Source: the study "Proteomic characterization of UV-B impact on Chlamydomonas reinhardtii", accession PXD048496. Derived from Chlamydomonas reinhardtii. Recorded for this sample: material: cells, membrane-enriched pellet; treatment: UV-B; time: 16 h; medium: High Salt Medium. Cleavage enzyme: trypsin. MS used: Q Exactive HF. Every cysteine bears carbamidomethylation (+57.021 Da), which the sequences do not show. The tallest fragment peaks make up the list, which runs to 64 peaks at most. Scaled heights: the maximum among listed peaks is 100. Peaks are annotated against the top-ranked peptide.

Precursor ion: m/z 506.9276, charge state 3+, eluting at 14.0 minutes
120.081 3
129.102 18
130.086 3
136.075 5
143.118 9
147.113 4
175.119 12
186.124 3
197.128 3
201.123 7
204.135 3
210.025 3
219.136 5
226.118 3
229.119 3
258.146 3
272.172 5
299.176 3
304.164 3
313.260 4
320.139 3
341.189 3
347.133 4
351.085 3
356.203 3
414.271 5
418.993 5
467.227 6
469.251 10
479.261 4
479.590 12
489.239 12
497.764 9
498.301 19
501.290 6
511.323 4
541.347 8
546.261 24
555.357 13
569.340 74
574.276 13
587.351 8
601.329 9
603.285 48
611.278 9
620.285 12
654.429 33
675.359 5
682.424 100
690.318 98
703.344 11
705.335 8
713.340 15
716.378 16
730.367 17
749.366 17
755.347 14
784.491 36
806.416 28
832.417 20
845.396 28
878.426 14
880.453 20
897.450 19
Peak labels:
ion	m/z
y1	175.12
y2	304.16
y4	489.24
y5	546.26
y6	603.29
y7	690.32
b4	498.30
b5	569.34
b6	682.42
b2-NH3²⁺	120.08
a5	541.35
a6	654.43
Candidate sequences: {"VRLEALM[Oxidation]SGGGQER": "very high, 99%"}
PTMs: oxidation on M7
Molecular formula: C61H107N21O22S
Theoretical neutral mass: 1517.7620 Da
Explained intensity: 47%
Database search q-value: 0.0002
Source protein: cysteine desulfurase (CHLRE_02g146250v5, A0A2K3E3W0)
Organism: Chlamydomonas reinhardtii
Measured neutral mass: 1517.761 Da
Residues the ladder does not order: V1-E4, G11-Q12